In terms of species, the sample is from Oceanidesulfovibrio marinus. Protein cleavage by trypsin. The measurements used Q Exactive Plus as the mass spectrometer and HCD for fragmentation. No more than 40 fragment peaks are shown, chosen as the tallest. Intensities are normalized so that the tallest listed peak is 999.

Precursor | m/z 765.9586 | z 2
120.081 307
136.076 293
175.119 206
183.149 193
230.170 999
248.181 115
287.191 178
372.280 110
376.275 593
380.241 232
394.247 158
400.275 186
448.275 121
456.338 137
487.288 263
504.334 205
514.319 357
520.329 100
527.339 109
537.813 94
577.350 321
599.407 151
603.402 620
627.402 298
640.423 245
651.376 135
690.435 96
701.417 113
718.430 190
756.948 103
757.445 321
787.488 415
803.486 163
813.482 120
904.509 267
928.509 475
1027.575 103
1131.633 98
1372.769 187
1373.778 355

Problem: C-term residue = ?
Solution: Lysine, symbol K.

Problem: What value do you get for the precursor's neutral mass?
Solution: Neutral mass: 1529.903 Da; formula: (m/z − 1.00728) × 2.

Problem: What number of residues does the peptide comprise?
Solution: Residue count: 9.

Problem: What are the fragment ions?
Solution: 376.275 = y1 +K(tmt); 504.334 = y2 +Q; 603.402 = y3 +V; 718.430 = y4 +D; 904.509 = y5 +W; 1131.633 = y7 +NI; 287.191 = b1 +(tmt)-G; 400.275 = b2 +L; 514.319 = b3 +N; 627.402 = b4 +I; 813.482 = b5 +W; 928.509 = b6 +D; 1027.575 = b7 +V; 372.280 = a2; 599.407 = a4; 756.948 = parent-H2O++; 757.445 = parent-NH3++; 230.170 = intact tag

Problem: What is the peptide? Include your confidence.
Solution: (tmt)-GLNIWDVQK(tmt)
Estimated confidence: near certain
Lower-ranked matches: none found

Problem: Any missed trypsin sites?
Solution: None were missed.